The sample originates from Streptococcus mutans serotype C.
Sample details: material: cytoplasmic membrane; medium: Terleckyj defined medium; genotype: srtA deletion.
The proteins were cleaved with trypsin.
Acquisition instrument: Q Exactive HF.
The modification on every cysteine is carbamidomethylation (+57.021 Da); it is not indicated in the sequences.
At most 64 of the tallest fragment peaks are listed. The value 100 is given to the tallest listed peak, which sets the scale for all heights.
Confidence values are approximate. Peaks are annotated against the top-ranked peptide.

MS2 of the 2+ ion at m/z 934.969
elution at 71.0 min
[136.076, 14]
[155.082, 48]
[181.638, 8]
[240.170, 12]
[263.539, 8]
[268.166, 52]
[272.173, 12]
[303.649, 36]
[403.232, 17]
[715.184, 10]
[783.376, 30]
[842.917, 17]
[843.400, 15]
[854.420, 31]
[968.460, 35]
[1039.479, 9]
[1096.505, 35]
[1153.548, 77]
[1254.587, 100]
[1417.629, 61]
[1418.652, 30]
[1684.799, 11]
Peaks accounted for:
136.076: immonium Y
155.082: int(PG)
268.166: int(IPG)
272.173: y2
783.376: y7
842.917: y17++
854.420: y8
968.460: y9
1039.479: y10
1096.505: y11
1153.548: y12
1254.587: y13
1417.629: y14
1684.799: y17
Sequence: AIPGLYTGGANAGGYYAPR
Match probability: 99%
Elemental formula: C85H125N23O25
Calculated mass: 1867.9217 Da
Intensity explained: 79%
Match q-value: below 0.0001
Precursor neutral mass: 1867.923 Da